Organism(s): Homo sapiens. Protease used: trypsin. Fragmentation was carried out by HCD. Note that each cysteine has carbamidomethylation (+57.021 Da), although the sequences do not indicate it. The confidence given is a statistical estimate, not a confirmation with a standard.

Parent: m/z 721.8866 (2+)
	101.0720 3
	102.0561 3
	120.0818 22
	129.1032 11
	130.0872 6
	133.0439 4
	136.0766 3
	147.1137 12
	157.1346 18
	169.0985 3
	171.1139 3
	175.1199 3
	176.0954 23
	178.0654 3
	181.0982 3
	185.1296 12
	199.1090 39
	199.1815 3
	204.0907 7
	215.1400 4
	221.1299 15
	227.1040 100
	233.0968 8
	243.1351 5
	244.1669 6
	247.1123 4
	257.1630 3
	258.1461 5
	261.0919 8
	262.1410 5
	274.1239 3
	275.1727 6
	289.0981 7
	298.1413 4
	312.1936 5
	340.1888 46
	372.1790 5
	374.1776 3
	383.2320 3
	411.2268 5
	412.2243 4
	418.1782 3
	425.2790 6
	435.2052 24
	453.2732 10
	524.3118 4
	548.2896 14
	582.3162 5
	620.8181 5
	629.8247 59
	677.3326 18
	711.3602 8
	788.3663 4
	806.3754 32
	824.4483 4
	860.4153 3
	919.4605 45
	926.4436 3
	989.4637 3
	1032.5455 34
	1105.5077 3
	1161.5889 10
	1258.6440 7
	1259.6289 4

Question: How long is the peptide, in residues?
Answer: 12 residues long.

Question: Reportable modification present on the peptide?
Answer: Yes, the peptide is modified: deamidation on Q4.

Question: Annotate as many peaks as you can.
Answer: 147.1137 = y1 +K | 275.1727 = y2 +Q | 435.2052 = y3 +C | 548.2896 = y4 +I | 677.3326 = y5 +E | 806.3754 = y6 +E | 919.4605 = y7 +L | 1032.5455 = y8 +I | 1161.5889 = y9 +Q[+0.9840] | 1258.6440 = y10 +P | 629.8247 = y10++ | 185.1296 = b2 +LA | 411.2268 = b4 +PQ[+0.9840] | 524.3118 = b5 +I | 129.1032 = y1-H2O | 130.0872 = y1-NH3 | 257.1630 = y2-H2O | 258.1461 = y2-NH3 | 418.1782 = y3-NH3 | 788.3663 = y6-H2O | 620.8181 = y10-H2O++ | 157.1346 = a2 | 383.2320 = a4 | 169.0985 = AP internal | 199.1090 = PQ[+0.9840]-CO internal | 215.1400 = Q[+0.9840]I-CO internal | 227.1040 = PQ[+0.9840] internal | 243.1351 = Q[+0.9840]I internal | 274.1239 = IC internal | 289.0981 = CQ internal | 298.1413 = APQ[+0.9840] internal | 340.1888 = PQ[+0.9840]I internal | 372.1790 = LEE internal | 453.2732 = PQ[+0.9840]IL internal | 582.3162 = PQ[+0.9840]ILE internal | 711.3602 = PQ[+0.9840]ILEE internal | 101.0720 = imm. Q | 102.0561 = imm. E | 133.0439 = imm. C(cam)

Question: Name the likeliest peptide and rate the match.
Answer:
- LAPQ[+0.9840]ILEEICQK, probability 0.99

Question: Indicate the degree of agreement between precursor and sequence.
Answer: The calculated m/z is 721.8816, so the error is +6.9 ppm.

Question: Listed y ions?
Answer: y1, y2, y3, y4, y5, y6, y7, y8, y9 and y10.

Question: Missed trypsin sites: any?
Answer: There are none.

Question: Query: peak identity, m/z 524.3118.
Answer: The peak at m/z 524.3118 is assigned to b5, which represents the first 5 residues (LAPQI), charge 1+.